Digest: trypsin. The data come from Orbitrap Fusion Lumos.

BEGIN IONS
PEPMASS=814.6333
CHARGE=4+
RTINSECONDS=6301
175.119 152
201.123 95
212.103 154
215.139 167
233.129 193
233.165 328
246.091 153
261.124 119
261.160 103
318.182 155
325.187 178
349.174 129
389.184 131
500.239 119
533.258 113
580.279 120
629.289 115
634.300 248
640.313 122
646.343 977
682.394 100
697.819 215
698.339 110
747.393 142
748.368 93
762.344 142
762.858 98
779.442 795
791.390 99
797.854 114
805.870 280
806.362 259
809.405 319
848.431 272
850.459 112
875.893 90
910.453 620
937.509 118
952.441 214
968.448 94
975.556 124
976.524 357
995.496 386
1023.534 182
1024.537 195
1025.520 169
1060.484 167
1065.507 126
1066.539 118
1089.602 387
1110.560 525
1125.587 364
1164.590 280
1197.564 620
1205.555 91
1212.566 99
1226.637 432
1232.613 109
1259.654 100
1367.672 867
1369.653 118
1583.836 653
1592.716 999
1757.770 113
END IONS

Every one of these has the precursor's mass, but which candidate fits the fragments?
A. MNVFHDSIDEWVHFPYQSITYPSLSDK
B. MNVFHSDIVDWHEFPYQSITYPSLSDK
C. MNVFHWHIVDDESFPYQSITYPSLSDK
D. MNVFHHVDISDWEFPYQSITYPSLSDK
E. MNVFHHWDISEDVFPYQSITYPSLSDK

Answer: C

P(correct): 99%
Peak annotations:
349.174  y3
646.343  y6
809.405  y7
910.453  y8
1023.534  y9
1110.560  y10
246.091  b2
629.289  b5
952.441  b7
1065.507  b8
533.258  b8++
1164.590  b9
640.313  b10++
697.819  b11++
762.344  b12++
805.870  b13++
1757.770  b14
791.390  y7-H2O
1212.566  y21-NH3++
1592.716  b13-H2O
389.184  int(PYQ)
500.239  int(PSLSD)
1024.537  y9 M+1